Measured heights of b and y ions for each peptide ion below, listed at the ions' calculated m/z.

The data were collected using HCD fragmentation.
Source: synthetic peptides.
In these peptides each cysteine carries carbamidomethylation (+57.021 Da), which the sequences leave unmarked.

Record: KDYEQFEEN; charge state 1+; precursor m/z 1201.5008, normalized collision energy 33
133.061 23 = y1
244.129 100 = b2
262.103 15 = y2
407.193 72 = b3
536.235 87 = b4
538.214 16 = y4
664.294 92 = b5
666.273 21 = y5
811.362 94 = b6
940.405 92 = b7
1069.447 84 = b8

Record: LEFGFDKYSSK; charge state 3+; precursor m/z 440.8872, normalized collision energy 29
147.113 29 = y1
234.145 14 = y2
243.134 36 = b2
321.177 17 = y3
364.185 3 = y6(2+)
437.719 18 = y7(2+)
466.230 73 = y8(2+)
484.240 24 = y4
539.764 100 = y9(2+)
604.285 26 = y10(2+)
612.335 19 = y5
727.362 34 = y6
874.430 18 = y7
931.452 48 = y8

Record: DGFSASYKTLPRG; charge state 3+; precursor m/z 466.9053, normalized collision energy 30
173.056 9 = b2
320.124 2 = b3
329.193 18 = y3
336.214 4 = y6(2+)
417.745 6 = y7(2+)
442.277 9 = y4
461.261 21 = y8(2+)
496.780 27 = y9(2+)
540.296 100 = y10(2+)
543.325 34 = y5
613.830 31 = y11(2+)
642.341 12 = y12(2+)
671.420 15 = y6
834.483 6 = y7
921.515 6 = y8
992.552 1 = y9

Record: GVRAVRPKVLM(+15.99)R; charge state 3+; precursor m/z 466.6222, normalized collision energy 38
157.097 23 = b2
175.119 100 = y1
313.198 21 = b3
320.206 91 = b6(2+)
368.732 2 = b7(2+)
380.231 4 = y6(2+)
384.235 14 = b4
432.780 34 = b8(2+)
435.238 4 = y3
482.314 29 = b9(2+)
483.304 25 = b5
507.816 7 = y8(2+)
538.856 27 = b10(2+)
543.334 11 = y9(2+)
612.374 4 = b11(2+)
621.385 5 = y10(2+)
639.405 4 = b6
736.458 5 = b7
759.455 4 = y6

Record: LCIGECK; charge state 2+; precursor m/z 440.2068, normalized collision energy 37
147.113 10 = y1
274.122 38 = b2
307.143 100 = y2
436.186 8 = y3
493.208 73 = y4
606.292 40 = y5
766.322 22 = y6

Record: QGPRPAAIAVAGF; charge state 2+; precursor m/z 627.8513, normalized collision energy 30
166.086 24 = y1
223.108 23 = y2
294.145 13 = y3
339.688 3 = b7(2+)
393.213 4 = y4
396.230 32 = b8(2+)
431.748 100 = b9(2+)
439.241 1 = b4
481.283 19 = b10(2+)
516.801 6 = b11(2+)
536.294 2 = b5
545.312 1 = b12(2+)
678.368 11 = b7
791.452 20 = b8
862.489 64 = b9
961.558 27 = b10
1032.595 8 = b11
1089.616 4 = b12

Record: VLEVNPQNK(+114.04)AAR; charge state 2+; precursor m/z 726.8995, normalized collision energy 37
175.119 14 = y1
213.160 46 = b2
246.156 5 = y2
317.193 6 = y3
342.202 23 = b3
449.746 21 = y7(2+)
559.331 4 = y4
673.374 11 = y5
801.433 10 = y6
898.485 100 = y7
1012.528 51 = y8
1111.597 29 = y9
1240.639 18 = y10

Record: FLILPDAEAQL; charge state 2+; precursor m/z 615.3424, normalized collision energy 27
132.102 35 = y1
260.160 20 = y2
261.160 78 = b2
331.198 12 = y3
374.244 100 = b3
487.328 30 = b4
699.408 7 = b6
743.357 79 = y7
770.445 17 = b7
856.441 28 = y8
899.487 50 = b8
969.525 11 = y9
970.524 25 = b9
1098.583 17 = b10

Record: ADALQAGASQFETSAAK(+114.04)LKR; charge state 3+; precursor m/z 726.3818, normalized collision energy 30
175.119 7 = y1
187.071 12 = b2
258.108 52 = b3
303.214 3 = y2
371.193 12 = b4
416.298 4 = y3
494.799 2 = y8(2+)
499.251 6 = b5
559.320 2 = y9(2+)
570.288 5 = b6
627.310 1 = b7
632.854 9 = y10(2+)
658.436 4 = y4
696.883 6 = y11(2+)
729.473 5 = y5
740.399 21 = y12(2+)
775.918 12 = y13(2+)
800.510 6 = y6
804.429 75 = y14(2+)
839.947 100 = y15(2+)
887.542 8 = y7
903.977 47 = y16(2+)
960.518 10 = y17(2+)
988.590 13 = y8
996.037 3 = y18(2+)
1117.632 12 = y9
1264.701 9 = y10
1392.759 2 = y11
1479.791 2 = y12

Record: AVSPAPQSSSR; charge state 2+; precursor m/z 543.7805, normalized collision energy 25
171.113 15 = b2
175.119 1 = y1
258.145 13 = b3
331.167 10 = y6(2+)
366.685 4 = y7(2+)
415.212 53 = y8(2+)
426.235 3 = b5
458.728 100 = y9(2+)
661.326 22 = y6
732.363 6 = y7
829.416 28 = y8
916.448 21 = y9

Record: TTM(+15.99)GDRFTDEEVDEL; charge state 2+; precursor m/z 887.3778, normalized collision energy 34
132.102 23 = y1
203.103 28 = b2
261.145 12 = y2
376.171 9 = y3
521.219 18 = b9(2+)
585.740 22 = b10(2+)
650.262 12 = b11(2+)
678.288 12 = b6
825.356 9 = b7
926.404 18 = b8
1041.431 45 = b9
1170.473 50 = b10
1299.516 100 = b11
1398.584 19 = b12
1424.618 5 = y12
1513.611 18 = b13

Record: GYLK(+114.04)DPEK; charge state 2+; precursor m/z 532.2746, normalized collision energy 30
147.113 19 = y1
221.092 51 = b2
276.155 5 = y2
334.176 9 = b3
365.690 2 = y5(2+)
373.208 97 = y3
422.232 46 = y6(2+)
488.235 39 = y4
503.764 22 = y7(2+)
576.314 9 = b4
691.341 13 = b5
730.373 100 = y5
843.457 99 = y6
917.436 5 = b7

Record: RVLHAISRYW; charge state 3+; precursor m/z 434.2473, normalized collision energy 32
205.097 9 = y1
253.664 89 = b4(2+)
256.177 7 = b2
289.182 20 = b5(2+)
345.724 3 = b6(2+)
368.160 6 = y2
369.261 100 = b3
466.741 5 = y7(2+)
467.291 3 = b8(2+)
506.320 36 = b4
524.262 3 = y3
548.822 1 = b9(2+)
577.357 14 = b5
611.294 66 = y4
724.378 68 = y5
795.415 63 = y6
932.474 3 = y7